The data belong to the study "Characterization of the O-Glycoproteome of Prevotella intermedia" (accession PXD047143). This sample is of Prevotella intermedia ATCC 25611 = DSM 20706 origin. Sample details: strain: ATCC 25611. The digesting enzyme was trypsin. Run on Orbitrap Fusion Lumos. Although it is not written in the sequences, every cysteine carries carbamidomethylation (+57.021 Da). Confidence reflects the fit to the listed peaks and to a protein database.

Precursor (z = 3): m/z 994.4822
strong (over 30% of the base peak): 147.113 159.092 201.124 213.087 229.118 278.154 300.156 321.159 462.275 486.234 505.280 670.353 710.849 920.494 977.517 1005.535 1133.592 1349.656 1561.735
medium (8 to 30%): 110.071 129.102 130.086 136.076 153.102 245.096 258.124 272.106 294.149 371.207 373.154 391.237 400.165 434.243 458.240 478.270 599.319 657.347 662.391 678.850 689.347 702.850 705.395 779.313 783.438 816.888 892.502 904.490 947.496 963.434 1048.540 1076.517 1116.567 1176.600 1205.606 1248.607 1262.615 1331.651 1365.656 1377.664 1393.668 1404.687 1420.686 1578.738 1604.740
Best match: no reliable match
Precursor neutral mass: 2980.425 Da